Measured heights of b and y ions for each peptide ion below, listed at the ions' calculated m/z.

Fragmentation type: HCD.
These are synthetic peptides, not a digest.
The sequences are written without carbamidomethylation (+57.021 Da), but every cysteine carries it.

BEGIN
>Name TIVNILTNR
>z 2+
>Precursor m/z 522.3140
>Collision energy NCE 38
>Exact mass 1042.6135
Peak m/z	Relative [%]	assignment
175.119	17	y1
215.139	68	b2
289.162	6	y2
314.207	6	b3
390.210	29	y3
428.250	6	b4
503.294	56	y4
541.334	3	b5
616.378	33	y5
730.421	72	y6
829.489	100	y7
942.573	1	y8
END

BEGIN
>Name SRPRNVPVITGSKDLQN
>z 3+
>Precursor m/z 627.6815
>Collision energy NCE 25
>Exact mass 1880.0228
Peak m/z	Relative [%]	assignment
133.061	24	y1
244.140	10	b2
261.119	45	y2
306.172	7	b5++
355.706	14	b6++
374.203	12	y3
453.767	20	b8++
510.309	50	b9++
560.833	34	b10++
586.320	4	y11++
589.344	27	b11++
632.860	51	b12++
696.907	44	b13++
754.421	96	b14++
761.379	7	y7
810.963	100	b15++
819.452	19	y15++
862.427	7	y8
874.992	22	b16++
975.511	7	y9
1171.632	5	y11
END

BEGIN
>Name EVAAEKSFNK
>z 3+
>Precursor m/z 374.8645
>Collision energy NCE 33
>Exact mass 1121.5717
Peak m/z	Relative [%]	assignment
131.081	7	y2++
147.113	55	y1
229.118	5	b2
261.156	55	y2
312.179	19	y5++
376.701	12	y6++
408.224	29	y3
412.219	64	y7++
447.738	38	y8++
495.256	100	y4
497.272	3	y9++
623.351	67	y5
752.394	35	y6
823.431	14	y7
894.468	2	y8
END

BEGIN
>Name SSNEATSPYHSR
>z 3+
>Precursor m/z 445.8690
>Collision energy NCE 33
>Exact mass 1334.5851
Peak m/z	Relative [%]	assignment
175.071	23	b2
175.119	9	y1
200.109	6	y3++
262.151	20	y2
281.640	5	y4++
289.114	3	b3
330.167	74	y5++
373.683	43	y6++
399.210	40	y3
418.157	3	b4
424.206	14	y7++
459.725	11	y8++
489.194	1	b5
524.246	4	y9++
562.273	26	y4
581.268	2	y10++
624.784	1	y11++
659.326	100	y5
746.358	45	y6
847.406	37	y7
918.443	20	y8
1047.485	1	y9
END

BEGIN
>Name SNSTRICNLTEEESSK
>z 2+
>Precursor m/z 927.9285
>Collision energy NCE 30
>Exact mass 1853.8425
Peak m/z	Relative [%]	assignment
147.113	29	y1
234.145	62	y2
321.177	100	y3
450.219	64	y4
579.262	52	y5
809.352	75	y7
819.378	15	b7
933.421	17	b8
1046.505	71	b9
1147.552	45	b10
1276.595	71	b11
1405.638	54	b12
1534.680	30	b13
1621.712	21	b14
END

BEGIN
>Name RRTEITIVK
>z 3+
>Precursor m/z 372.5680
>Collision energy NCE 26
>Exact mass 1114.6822
Peak m/z	Relative [%]	assignment
147.113	31	y1
157.108	1	b2++
246.181	7	y2
272.154	6	b4++
328.696	2	b5++
379.219	53	b6++
435.761	100	b7++
460.313	3	y4
485.296	52	b8++
757.432	1	b6
870.516	8	b7
END

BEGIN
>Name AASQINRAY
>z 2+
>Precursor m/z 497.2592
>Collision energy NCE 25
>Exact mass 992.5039
Peak m/z	Relative [%]	assignment
143.081	34	b2
182.081	21	y1
230.114	10	b3
253.118	8	y2
358.172	13	b4
371.204	8	b7++
382.706	6	y6++
406.722	6	b8++
409.219	12	y3
426.222	40	y7++
461.741	6	y8++
471.256	8	b5
523.262	73	y4
636.346	100	y5
741.400	12	b7
764.405	31	y6
812.437	15	b8
851.437	72	y7
922.474	7	y8
END

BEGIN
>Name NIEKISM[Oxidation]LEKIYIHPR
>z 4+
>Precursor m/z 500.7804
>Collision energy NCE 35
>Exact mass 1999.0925
Peak m/z	Relative [%]	assignment
136.589	1	y2++
175.119	24	y1
205.119	18	y3++
228.134	21	b2
261.661	5	y4++
272.172	95	y2
309.524	1	y7+++
343.193	13	y5++
343.198	13	b6++
357.177	6	b3
390.233	4	y9+++
399.735	13	y6++
409.231	70	y3
439.245	3	y10+++
439.248	3	b11+++
463.782	22	y7++
468.255	13	y11+++
485.272	6	b4
505.950	8	y12+++
522.315	50	y4
528.303	11	y8++
548.648	19	y13+++
584.846	15	y9++
591.662	12	y14+++
598.356	3	b5
609.334	2	b15+++
629.357	6	y15+++
658.363	10	y10++
658.368	10	b11++
685.378	100	y5
685.388	100	b6
701.879	46	y11++
758.421	26	y12++
798.462	41	y6
822.469	7	y13++
886.990	2	y14++
926.557	16	y7
1055.600	6	y8
1168.684	3	y9
END

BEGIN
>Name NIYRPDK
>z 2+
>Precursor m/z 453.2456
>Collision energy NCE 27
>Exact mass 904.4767
Peak m/z	Relative [%]	assignment
147.113	10	y1
228.134	14	b2
339.682	2	y5++
359.193	6	y3
396.224	12	y6++
515.294	6	y4
547.299	5	b4
678.357	100	y5
759.378	9	b6
791.441	6	y6
END

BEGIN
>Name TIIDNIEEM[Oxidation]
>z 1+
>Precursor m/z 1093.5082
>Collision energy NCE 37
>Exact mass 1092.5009
Peak m/z	Relative [%]	assignment
166.053	52	y1
215.139	100	b2
295.096	12	y2
328.223	12	b3
424.138	2	y3
443.250	21	b4
557.293	10	b5
670.377	7	b6
END

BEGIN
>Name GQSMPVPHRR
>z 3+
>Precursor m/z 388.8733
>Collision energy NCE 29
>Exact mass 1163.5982
Peak m/z	Relative [%]	assignment
175.119	27	y1
186.087	22	b2
273.119	6	b3
283.169	47	y4++
331.220	1	y2
332.704	4	y5++
381.230	88	y6++
446.750	23	y7++
468.279	2	y3
490.266	100	y8++
565.332	24	y4
664.400	1	y5
761.453	9	y6
END

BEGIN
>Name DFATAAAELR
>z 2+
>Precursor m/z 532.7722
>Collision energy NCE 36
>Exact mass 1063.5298
Peak m/z	Relative [%]	assignment
175.119	21	y1
263.103	87	b2
280.164	1	y5++
288.203	47	y2
334.140	19	b3
417.246	10	y3
435.187	4	b4
488.283	32	y4
506.225	1	b5
559.320	75	y5
630.357	83	y6
731.405	100	y7
802.442	94	y8
END